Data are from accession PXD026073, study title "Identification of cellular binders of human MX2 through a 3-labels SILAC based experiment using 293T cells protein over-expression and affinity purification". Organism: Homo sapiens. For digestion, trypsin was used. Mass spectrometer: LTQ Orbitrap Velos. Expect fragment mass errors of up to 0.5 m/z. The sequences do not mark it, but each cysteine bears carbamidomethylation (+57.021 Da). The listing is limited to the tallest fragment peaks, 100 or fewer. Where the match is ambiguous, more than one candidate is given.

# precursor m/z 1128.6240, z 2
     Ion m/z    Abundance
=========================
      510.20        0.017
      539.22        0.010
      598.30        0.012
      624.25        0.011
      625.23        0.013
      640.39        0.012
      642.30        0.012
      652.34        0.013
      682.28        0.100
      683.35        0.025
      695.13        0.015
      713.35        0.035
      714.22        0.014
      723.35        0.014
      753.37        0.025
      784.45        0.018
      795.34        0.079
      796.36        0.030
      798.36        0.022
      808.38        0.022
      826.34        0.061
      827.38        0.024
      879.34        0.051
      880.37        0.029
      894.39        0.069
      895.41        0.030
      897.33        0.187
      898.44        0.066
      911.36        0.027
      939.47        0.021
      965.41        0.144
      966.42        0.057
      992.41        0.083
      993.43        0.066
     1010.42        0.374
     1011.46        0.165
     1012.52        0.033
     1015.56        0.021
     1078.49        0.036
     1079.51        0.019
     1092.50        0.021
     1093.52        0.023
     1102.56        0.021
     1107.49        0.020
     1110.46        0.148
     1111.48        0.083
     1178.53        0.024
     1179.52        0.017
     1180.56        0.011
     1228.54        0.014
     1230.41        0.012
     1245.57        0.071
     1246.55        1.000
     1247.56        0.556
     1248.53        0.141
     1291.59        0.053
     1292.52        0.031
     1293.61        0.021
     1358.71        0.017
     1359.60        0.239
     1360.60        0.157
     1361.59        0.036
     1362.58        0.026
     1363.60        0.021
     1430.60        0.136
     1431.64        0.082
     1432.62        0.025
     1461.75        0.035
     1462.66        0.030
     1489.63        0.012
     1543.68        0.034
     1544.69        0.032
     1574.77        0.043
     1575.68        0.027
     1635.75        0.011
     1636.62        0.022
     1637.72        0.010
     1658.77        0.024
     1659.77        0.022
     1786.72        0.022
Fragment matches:
510.20: y(5)
625.23: y(6)
682.28: y(7)
795.34: y(8)
894.39: y(9)
965.41: y(10)
1078.49: y(11)
1246.55: y(13)
1359.60: y(14)
1430.60: y(15)
1543.68: y(16)
1658.77: y(17)
713.35: b(7)
826.34: b(8)
897.33: b(9)
1010.42: b(10)
1107.49: b(11)
1178.53: b(12)
1291.59: b(13)
1461.75: b(15)
1574.77: b(16)
1228.54: y(13)-H2O
808.38: b(8)-H2O
879.34: b(9)-H2O
992.41: b(10)-H2O
798.36: a(8)
683.35: y(7) iso1
714.22: b(7) iso1
796.36: y(8) iso1
827.38: b(8) iso1
895.41: y(9) iso1
898.44: b(9) iso1
966.42: y(10) iso1
1011.46: b(10) iso1
1179.52: b(12) iso1
1247.56: y(13) iso1
1292.52: b(13) iso1
1360.60: y(14) iso1
1431.64: y(15) iso1
1462.66: b(15) iso1
1544.69: y(16) iso1
1575.68: b(16) iso1
1659.77: y(17) iso1
Proposed sequence: ALGVEQDLALPAIAVIGDQSSGK(+4.03)
Confidence: 0.99
Mods: a SILAC label on K23; Calculated monoisotopic mass: 2255.2311 Da; Error: +1.0 ppm; Explained intensity: 79%; Measured neutral mass: 2255.233 Da; Order not fixed by the main ion series: A1-Q6, Q19-K23